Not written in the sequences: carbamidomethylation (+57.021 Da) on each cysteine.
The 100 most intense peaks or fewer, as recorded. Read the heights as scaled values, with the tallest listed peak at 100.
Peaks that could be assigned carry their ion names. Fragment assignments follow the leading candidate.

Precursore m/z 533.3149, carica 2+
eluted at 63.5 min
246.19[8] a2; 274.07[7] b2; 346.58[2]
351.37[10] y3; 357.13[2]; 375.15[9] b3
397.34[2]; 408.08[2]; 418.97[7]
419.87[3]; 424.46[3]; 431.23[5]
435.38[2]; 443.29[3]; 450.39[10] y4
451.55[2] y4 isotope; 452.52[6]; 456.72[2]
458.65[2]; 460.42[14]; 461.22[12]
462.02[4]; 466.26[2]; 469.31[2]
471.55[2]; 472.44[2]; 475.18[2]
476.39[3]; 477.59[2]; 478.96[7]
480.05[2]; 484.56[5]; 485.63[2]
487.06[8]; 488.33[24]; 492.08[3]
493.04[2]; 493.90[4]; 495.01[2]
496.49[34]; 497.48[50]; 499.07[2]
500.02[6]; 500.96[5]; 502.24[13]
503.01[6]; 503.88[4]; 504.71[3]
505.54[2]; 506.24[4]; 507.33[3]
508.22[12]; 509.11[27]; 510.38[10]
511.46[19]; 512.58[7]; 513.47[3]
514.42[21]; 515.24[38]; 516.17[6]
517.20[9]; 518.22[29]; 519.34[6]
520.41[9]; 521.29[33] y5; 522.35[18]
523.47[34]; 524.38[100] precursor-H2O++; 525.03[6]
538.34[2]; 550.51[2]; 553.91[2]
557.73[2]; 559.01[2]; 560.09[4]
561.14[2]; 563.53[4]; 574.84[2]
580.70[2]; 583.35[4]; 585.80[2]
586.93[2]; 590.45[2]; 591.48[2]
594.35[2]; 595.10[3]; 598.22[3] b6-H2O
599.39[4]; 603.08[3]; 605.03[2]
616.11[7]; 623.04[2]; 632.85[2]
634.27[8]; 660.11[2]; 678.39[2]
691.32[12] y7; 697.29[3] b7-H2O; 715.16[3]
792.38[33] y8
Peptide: CLTGLAVGLR[+6.0201]
ID confidence: 95%
Mods: a heavy SILAC label on R10 | Calculated mass: 1064.6108 Da | Explained intensity: 27% | Bonds covered: 5 of 9 | Species: Mus musculus | Neutral mass: 1064.615 Da | Residues the ladder does not order: C1-L2, G4-L5, G8-R10

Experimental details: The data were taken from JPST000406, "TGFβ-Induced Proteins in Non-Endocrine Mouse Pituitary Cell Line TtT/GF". Material from Mus musculus was analysed. Digestion was done with trypsin. Tandem mass spectra were obtained on LTQ Orbitrap. The fragment scans are low resolution (about ±0.5 m/z).